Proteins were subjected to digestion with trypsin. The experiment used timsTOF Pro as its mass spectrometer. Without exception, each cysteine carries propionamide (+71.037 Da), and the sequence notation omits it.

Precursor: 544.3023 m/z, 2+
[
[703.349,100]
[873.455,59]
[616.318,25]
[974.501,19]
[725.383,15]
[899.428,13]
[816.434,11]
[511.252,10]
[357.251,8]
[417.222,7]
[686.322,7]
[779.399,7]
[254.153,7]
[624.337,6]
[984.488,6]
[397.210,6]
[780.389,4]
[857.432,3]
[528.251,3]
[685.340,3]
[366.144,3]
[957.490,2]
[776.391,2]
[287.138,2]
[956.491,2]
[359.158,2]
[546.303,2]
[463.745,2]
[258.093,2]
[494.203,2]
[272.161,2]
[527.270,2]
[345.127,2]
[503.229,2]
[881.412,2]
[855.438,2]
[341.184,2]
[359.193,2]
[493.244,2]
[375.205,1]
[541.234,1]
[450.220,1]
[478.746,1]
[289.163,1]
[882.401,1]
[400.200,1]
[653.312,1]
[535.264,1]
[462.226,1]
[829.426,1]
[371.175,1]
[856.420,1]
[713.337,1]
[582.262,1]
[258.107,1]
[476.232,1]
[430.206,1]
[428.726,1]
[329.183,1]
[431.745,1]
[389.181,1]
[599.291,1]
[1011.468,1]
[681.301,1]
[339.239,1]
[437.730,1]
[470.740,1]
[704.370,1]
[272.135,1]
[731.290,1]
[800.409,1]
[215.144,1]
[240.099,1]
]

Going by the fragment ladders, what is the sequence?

The 2+ precursor ion, m/z 544.3023, has neutral mass 1086.590 Da.

Reading the y ions from the C-terminus, with water plus a proton (19.018) as the start:
y2 289.163: +270.145 = maybe N + R; order not shown
y3 417.222: +128.059 = Q
y5 616.318: +199.096 = maybe A + Q; order not shown
y6 703.349: +87.031 = S
y7 816.434: +113.085 = L/I
y8 873.455: +57.021 = G
y9 974.501: +101.046 = T
From the final y ion to the whole peptide (MH+): 113.10 = L/I

These steps get as far as LTGLS[gap 199.096]Q[gap 270.145], leaving the gaps open. L = Leu or Ile.

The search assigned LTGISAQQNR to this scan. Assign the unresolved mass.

199.096 = AQ (calculated 199.096)
270.145 = NR (calculated 270.144)
Total: 1086.578 Da calculated, 1086.590 Da from the precursor.

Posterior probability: 99%
Ions assigned: 254.153 -> b3-H2O; 272.135 -> y2-NH3; 272.161 -> b3; 289.163 -> y2; 329.183 -> int. GISA; 359.193 -> int. TGIS; 417.222 -> y3; 478.746 -> y9-H2O(2+); 527.270 -> y4-H2O; 528.251 -> y4-NH3; 599.291 -> y5-NH3; 616.318 -> y5; 685.340 -> y6-H2O; 686.322 -> y6-NH3; 703.349 -> y6; 816.434 -> y7; 855.438 -> y8-H2O; 856.420 -> y8-NH3; 873.455 -> y8; 956.491 -> y9-H2O; 957.490 -> y9-H2O iso1; 974.501 -> y9